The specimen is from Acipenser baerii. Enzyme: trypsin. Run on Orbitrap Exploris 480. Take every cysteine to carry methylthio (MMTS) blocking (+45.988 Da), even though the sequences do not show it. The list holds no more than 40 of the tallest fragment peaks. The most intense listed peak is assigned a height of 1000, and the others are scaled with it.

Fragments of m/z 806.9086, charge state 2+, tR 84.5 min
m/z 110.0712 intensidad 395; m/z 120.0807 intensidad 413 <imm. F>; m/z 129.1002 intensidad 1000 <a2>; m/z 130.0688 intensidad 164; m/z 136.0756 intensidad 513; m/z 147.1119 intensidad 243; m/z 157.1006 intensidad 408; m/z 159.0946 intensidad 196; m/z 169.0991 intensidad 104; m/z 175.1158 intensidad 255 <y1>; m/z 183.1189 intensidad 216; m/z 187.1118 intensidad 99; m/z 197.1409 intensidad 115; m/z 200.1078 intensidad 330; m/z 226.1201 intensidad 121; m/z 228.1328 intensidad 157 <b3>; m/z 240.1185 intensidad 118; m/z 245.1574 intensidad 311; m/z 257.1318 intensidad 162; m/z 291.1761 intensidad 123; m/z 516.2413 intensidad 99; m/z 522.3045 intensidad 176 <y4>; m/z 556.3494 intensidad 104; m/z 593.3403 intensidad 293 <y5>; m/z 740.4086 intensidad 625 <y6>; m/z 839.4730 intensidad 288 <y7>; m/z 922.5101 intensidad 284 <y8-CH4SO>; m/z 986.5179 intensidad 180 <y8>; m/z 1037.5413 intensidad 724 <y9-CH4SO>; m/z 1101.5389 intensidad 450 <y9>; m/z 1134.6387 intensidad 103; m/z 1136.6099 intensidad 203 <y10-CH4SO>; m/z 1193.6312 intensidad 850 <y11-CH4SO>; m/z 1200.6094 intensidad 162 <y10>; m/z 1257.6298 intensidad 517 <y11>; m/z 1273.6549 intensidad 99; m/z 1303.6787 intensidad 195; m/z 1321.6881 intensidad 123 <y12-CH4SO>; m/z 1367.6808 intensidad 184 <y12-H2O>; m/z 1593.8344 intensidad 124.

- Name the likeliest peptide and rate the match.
  GVAQGVDM[Oxidation]VFASFIR
Probability correct: 99%
Lower-ranked matches: -